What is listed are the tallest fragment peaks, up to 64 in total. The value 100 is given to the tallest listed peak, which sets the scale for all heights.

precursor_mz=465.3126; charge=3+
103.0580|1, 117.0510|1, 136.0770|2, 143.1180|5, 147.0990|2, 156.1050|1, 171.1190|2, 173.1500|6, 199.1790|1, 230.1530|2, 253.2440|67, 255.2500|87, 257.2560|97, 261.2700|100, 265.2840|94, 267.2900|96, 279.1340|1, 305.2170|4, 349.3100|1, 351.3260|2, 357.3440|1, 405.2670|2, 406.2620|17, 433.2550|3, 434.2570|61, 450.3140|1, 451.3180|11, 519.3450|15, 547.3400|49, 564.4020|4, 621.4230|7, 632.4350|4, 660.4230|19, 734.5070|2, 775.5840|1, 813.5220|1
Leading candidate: [TMTpro]-EILLGLK[TMTpro]
Confidence: 99%
PTMs: a TMTpro tag on the N-terminus and a TMTpro tag on K7
Elemental formula: C53[13C]14H118N10[15N]4O16
Monoisotopic mass: 1392.9201 Da
Bond coverage: 6 of 6
Neutral mass: 1392.916 Da
Residues whose order the peaks leave open: none
Matched peaks: 406.26 (a1); 434.26 (b1); 451.32 (y1); 519.35 (a2); 547.34 (b2); 564.40 (y2); 621.42 (y3); 660.42 (b3); 734.51 (y4)

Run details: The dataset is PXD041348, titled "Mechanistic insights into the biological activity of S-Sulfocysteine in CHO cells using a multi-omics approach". Source species: Cricetulus griseus. Sample details: run type: fraction series; strain: CHO-K1 GS; material: cells; extract: tryptic peptides, high pH reversed-phase fraction; fraction: fraction 4. The protease used was trypsin. The data come from timsTOF Pro.